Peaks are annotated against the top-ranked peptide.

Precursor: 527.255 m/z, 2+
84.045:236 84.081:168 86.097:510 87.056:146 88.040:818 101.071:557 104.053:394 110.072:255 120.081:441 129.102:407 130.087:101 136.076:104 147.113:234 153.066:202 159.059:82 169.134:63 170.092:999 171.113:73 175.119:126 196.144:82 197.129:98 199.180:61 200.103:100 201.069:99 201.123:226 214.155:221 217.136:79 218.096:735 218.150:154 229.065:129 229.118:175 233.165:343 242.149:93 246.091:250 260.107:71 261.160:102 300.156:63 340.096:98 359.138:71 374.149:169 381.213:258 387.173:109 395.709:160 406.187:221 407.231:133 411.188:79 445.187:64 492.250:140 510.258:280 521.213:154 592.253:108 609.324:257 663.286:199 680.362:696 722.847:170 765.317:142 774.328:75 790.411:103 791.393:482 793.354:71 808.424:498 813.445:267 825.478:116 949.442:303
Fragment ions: E-H2O immonium = 84.05, K-NH3 immonium = 84.08, a1 = 87.06, Q immonium = 101.07, M immonium = 104.05, y1-H2O = 129.10, y1-NH3 = 130.09, Y immonium = 136.08, y1 = 147.11, y2-NH3 = 201.12, a2 = 218.10, y2 = 218.15, b2-NH3 = 229.07, b2 = 246.09, internal AVE = 300.16, b3 = 374.15, y3 = 381.21, y7-H2O++ = 395.71, b4 = 445.19, y4-H2O = 492.25, y4 = 510.26, y5 = 609.32, y6 = 680.36, y7-H2O = 790.41, y7-NH3 = 791.39, y7 = 808.42
Rank 1: NMQAVEYAK
Conf.: secure, 99%
Alternatives: nothing close
PTMs: none
Order not fixed by the main ion series: N1-M2

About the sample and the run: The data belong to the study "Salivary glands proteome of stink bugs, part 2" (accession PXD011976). The material is from Nezara viridula. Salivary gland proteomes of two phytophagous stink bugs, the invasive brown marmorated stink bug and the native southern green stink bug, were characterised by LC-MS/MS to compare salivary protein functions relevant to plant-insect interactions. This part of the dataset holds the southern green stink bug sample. Experimental condition: material: salivary glands; sex and stage: mature female; extract: soluble protein extract, trypsin digest. Peptides were produced with trypsin as the protease. Acquisition was done on Q Exactive Plus.